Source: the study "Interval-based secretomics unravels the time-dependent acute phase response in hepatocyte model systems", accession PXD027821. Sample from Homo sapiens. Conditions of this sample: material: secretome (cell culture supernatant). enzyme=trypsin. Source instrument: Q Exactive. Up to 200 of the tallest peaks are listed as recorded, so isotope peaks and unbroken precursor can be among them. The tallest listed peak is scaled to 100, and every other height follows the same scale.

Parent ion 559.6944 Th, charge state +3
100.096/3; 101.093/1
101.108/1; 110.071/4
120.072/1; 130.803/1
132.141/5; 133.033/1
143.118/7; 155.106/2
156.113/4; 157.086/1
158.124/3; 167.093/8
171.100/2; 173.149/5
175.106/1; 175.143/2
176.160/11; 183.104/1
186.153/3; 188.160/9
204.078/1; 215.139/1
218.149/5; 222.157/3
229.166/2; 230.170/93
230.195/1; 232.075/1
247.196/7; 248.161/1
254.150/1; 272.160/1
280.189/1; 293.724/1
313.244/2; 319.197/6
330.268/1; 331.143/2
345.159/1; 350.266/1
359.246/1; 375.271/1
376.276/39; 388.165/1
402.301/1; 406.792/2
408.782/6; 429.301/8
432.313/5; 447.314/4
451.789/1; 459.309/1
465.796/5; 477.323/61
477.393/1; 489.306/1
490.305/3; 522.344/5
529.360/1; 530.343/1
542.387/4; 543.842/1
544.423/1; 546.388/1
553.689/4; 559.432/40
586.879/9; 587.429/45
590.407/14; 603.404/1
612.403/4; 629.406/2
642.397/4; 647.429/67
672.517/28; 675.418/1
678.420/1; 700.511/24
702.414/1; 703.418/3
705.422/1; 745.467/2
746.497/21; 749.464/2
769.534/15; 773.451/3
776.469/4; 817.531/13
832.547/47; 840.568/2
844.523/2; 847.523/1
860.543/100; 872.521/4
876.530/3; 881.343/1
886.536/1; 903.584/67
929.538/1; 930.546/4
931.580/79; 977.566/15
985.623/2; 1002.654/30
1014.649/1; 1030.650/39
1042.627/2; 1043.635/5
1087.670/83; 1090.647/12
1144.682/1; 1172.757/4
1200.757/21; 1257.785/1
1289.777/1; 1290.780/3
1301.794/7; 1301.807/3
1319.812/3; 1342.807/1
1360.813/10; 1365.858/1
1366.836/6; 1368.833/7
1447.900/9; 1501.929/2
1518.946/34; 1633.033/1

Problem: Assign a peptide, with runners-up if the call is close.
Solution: [TMT6plex]-K[TMT6plex]IC[Carbamidomethyl]AVGITK[TMT6plex] - 0.99

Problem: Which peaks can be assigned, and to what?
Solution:
- 215.139: internal-IT
- 230.170: tag ion
- 232.075: internal-C[Carbamidomethyl]A
- 254.150: internal-GIT-H2O
- 272.160: internal-GIT
- 331.143: internal-C[Carbamidomethyl]AV
- 345.159: internal-IC[Carbamidomethyl]A
- 359.246: y1-NH3
- 376.276: y1
- 388.165: internal-C[Carbamidomethyl]AVG
- 459.309: y2-H2O
- 477.323: y2
- 553.689: prec-H2O^3
- 587.429: b1
- 590.407: y3
- 642.397: b8-H2O^2
- 647.429: y4
- 672.517: a2
- 700.511: b2
- 746.497: y5
- 817.531: y6
- 832.547: a3
- 860.543: b3
- 903.584: a4
- 931.580: b4
- 977.566: y7
- 1002.654: a5
- 1030.650: b5
- 1087.670: b6
- 1090.647: y8
- 1172.757: a7
- 1200.757: b7
- 1301.807: b8

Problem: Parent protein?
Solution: Exportin-2 (CSE1L, P55060), residues 840 to 848.

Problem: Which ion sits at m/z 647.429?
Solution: Identity of m/z 647.429: y4 - the last 4 residues (GITK), charge 1+.

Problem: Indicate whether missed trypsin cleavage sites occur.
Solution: 1 skipped, after K1.